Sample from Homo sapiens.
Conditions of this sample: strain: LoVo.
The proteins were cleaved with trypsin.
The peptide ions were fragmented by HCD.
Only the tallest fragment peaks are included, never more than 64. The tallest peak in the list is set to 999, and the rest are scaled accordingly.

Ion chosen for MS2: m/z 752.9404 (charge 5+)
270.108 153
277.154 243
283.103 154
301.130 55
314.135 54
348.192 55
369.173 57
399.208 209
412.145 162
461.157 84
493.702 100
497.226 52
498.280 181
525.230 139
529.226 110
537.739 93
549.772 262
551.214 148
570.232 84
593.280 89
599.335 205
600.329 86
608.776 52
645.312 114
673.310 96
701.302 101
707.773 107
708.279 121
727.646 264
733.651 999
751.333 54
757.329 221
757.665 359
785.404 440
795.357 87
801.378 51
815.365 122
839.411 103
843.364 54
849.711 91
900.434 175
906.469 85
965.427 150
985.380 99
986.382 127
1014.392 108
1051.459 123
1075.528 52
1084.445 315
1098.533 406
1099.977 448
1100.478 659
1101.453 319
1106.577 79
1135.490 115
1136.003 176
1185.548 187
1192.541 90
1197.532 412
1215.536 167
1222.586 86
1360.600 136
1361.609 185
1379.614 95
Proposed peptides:
#1 EGNELYHC[Carbamidomethyl]VIYLAPGDYHC[Carbamidomethyl]FHSPTDWTVSHR	90%
PTMs: carbamidomethylation on C8 and carbamidomethylation on C19
Calculated mass: 3759.6623 Da
Backbone bonds with an ion: 14 of 30
Source protein: Phosphatidylserine decarboxylase proenzyme, mitochondrial (PISD, Q9UG56)
Location: 247-277
Peak assignments: 399.208 = y3, 498.280 = y4, 599.335 = y5, 785.404 = y6, 900.434 = y7, 1098.533 = y9, 549.772 = y9^2, 1185.548 = y10, 593.280 = y10^2, 815.365 = y13^2, 965.427 = y15^2, 1051.459 = y17^2, 701.302 = y17^3, 1099.977 = y18^2, 733.651 = y18^3, 1135.490 = y19^2, 757.329 = y19^3, 843.364 = b7, 1215.536 = b10, 283.103 = b3-H2O, 412.145 = b4-H2O, 525.230 = b5-H2O, 985.380 = b8-H2O, 986.382 = b8-NH3, 1084.445 = b9-H2O, 1197.532 = b10-H2O, 1360.600 = b11-H2O, 1361.609 = b11-NH3, 270.108 = internal PGD, 277.154 = internal LY, 301.130 = internal YH, 314.135 = internal PTD, 348.192 = internal YLA, 461.157 = internal YHC[Carbamidomethyl], 570.232 = internal PGDYH, 757.665 = y19^3+i, 1100.478 = y18^2+i